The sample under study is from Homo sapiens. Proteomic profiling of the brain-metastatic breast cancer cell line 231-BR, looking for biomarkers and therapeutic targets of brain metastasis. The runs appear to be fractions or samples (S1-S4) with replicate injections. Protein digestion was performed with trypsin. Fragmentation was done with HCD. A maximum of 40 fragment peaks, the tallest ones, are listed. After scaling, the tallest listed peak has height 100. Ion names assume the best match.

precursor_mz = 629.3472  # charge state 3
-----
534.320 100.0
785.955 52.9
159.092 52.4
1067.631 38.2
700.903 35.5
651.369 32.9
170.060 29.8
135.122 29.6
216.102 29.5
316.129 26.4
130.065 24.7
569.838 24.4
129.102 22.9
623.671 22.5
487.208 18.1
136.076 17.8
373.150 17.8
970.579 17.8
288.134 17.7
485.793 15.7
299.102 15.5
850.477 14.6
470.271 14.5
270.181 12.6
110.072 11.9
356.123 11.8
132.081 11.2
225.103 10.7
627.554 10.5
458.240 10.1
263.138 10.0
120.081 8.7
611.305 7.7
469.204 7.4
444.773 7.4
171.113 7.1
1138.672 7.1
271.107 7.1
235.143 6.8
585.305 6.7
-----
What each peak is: 970.579 is y8, 485.793 is y8^2, 1067.631 is y9 +P, 534.320 is y9^2, 1138.672 is y10 +A, 569.838 is y10^2, 651.369 is y11^2 +Y, 700.903 is y12^2 +V, 785.955 is y14^2 +GL, 850.477 is y15^2 +E, 316.129 is b2 +WE, 373.150 is b3 +G, 585.305 is b5 +LV, 129.102 is y1-H2O, 288.134 is a2, 623.671 is prec-NH3^3, 171.113 is internal-GL, 235.143 is internal-VY-CO, 263.138 is internal-VY, 270.181 is internal-GLV, 136.076 is immonium Y, 159.092 is immonium W
Best hit: WEGLVYAPPGKEKQRK (confident)
PTMs: none; Calculated monoisotopic mass: 1885.0210 Da; Error: -0.7 ppm; Matched intensity: 68%; Cleavages seen: 8 of 15; Source protein: Thyroid hormone receptor-associated protein 3 (THRAP3, Q9Y2W1); Taxon: Homo sapiens